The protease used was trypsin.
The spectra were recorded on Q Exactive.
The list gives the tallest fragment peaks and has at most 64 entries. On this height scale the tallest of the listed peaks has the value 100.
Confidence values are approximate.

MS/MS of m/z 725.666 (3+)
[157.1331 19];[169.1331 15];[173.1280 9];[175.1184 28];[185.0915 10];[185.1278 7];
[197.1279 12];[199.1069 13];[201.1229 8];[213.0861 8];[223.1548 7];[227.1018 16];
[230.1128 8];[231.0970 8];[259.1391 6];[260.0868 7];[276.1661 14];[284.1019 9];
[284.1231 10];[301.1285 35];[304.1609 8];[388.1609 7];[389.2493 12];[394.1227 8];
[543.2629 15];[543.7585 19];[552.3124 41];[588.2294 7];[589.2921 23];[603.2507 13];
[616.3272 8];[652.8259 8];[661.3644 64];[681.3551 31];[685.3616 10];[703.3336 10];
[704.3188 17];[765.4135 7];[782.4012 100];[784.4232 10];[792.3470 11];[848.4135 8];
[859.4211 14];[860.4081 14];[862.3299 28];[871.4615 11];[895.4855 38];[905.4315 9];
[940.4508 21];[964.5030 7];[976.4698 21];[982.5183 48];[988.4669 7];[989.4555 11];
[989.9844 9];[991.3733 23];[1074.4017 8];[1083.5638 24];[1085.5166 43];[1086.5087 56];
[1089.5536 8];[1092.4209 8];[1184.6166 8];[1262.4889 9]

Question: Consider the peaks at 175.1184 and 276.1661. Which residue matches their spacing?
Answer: For a gap of 101.0477, the match is threonine (T), with residue mass 101.0477.

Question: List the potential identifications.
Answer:
1. YHSSQSGDETTSLTEYLTR 99%

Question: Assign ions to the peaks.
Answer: 175.1184 is y1, 276.1661 is y2, 389.2493 is y3, 552.3124 is y4, 681.3551 is y5, 782.4012 is y6, 895.4855 is y7, 982.5183 is y8, 1083.5638 is y9, 1184.6166 is y10, 301.1285 is b2, 388.1609 is b3, 603.2507 is b5, 862.3299 is b8, 991.3733 is b9, 1092.4209 is b10, 259.1391 is y2-NH3, 964.5030 is y8-H2O, 1074.4017 is b10-H2O, 588.2294 is b11-H2O²⁺, 1262.4889 is b12-H2O, 173.1280 is SL-CO internal, 201.1229 is SL internal, 213.0861 is ET-H2O internal, 231.0970 is ET internal, 260.0868 is SGD internal

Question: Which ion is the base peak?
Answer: The peak at m/z 782.4012 comes from y6, that is, the last 6 residues (TEYLTR), charge 1+.

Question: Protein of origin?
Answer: Heat shock protein 90, alpha (cytosolic), class B member 1 (HSP90AB1, A0A671UEE4), residues 514 to 532 (other genes whose proteins hold it: 1).

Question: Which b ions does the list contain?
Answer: b2, b3, b5, b8, b9 and b10.